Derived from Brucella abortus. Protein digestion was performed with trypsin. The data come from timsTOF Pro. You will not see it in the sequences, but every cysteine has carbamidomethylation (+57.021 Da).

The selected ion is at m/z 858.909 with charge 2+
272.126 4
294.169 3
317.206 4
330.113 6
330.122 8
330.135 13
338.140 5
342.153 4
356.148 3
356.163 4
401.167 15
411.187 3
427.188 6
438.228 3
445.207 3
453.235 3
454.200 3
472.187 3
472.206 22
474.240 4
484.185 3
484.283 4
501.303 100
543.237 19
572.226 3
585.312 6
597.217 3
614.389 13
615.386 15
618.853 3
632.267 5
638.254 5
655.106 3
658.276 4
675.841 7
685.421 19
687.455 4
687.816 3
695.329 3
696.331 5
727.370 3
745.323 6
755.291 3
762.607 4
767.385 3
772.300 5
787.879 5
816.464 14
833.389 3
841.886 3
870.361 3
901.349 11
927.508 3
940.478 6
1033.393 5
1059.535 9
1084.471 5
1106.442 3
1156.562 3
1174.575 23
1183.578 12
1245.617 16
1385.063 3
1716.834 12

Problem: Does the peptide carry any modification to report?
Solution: The answer is no.

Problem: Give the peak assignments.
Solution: 501.303 y5 | 614.389 y6 +L | 685.421 y7 +A | 816.464 y8 +M | 1059.535 y10 +NE | 1174.575 y11 +D | 1245.617 y12 +A | 787.879 y15^2 +EEA | 272.126 b3 +AAE | 401.167 b4 +E | 472.206 b5 +A | 543.237 b6 +A | 658.276 b7 +D | 772.300 b8 +N | 901.349 b9 +E | 484.283 y5-17 | 927.508 y9-18 | 1156.562 y11-18 | 454.200 b5-18 | 755.291 b8-17

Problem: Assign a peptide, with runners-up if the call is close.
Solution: AAEEAADNEMALPSGIK
Estimated confidence: almost certain

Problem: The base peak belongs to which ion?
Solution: It is y5 at m/z 501.303: the last 5 residues (PSGIK), charge 1+.

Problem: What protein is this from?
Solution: HTH merR-type domain-containing protein (BruAb1_0794, Q57DX2), residues 111 to 127.

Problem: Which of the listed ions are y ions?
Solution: y5, y6, y7, y8, y10, y11, y12 and y15.

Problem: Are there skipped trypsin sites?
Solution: Missed sites: 0.